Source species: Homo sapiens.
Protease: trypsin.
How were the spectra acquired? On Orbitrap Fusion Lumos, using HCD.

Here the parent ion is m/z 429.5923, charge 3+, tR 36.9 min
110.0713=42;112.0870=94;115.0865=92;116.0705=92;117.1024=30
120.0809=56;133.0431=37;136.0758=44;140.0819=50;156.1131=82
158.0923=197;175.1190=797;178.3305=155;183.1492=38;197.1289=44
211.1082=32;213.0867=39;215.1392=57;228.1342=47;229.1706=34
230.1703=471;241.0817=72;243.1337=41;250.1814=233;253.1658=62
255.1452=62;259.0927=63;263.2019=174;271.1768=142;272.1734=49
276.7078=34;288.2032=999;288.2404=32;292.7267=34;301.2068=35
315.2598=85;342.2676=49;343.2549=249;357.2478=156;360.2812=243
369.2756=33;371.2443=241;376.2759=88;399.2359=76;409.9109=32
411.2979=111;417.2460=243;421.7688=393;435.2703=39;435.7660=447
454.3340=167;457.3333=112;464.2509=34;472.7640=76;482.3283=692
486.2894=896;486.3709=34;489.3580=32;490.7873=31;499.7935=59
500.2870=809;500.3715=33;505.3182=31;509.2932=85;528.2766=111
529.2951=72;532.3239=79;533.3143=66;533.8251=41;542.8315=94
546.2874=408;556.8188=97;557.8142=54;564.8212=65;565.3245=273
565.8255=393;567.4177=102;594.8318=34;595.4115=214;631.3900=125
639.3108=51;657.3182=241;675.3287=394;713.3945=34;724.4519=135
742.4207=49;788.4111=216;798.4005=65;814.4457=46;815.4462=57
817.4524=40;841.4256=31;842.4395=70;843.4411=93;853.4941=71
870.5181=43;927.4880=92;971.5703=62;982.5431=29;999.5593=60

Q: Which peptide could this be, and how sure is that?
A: [+229.1629]-LRIEEEIR
Confidence in the match: 99%

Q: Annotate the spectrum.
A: 112.0870 = imm R-NH3 | 158.0923 = y1-NH3 | 175.1190 = y1 | 215.1392 = int. IE-CO | 230.1703 = cleaved tag | 241.0817 = int. EE-H2O | 243.1337 = int. IE | 250.1814 = b2++ | 259.0927 = int. EE | 271.1768 = y2-NH3 | 288.2032 = y2 | 315.2598 = a1 | 343.2549 = b1 | 371.2443 = b4++ | 399.2359 = y3-H2O | 417.2460 = y3 | 435.7660 = b5++ | 464.2509 = y7-NH3++ | 472.7640 = y7++ | 482.3283 = b2-NH3 | 500.2870 = b6++ | 528.2766 = y4-H2O | 546.2874 = y4 | 595.4115 = b3-NH3 | 657.3182 = y5-H2O | 675.3287 = y5 | 724.4519 = b4-NH3 | 788.4111 = y6 | 853.4941 = b5-NH3 | 870.5181 = b5 | 927.4880 = y7-NH3 | 971.5703 = a6 | 982.5431 = b6-NH3 | 999.5593 = b6

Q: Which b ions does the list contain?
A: b1, b2, b4, b5 and b6.

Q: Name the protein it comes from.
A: Plectin (PLEC, Q15149), residues 1585 to 1592.

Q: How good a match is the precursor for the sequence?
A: The computed m/z is 429.5925; the error is therefore -0.5 ppm.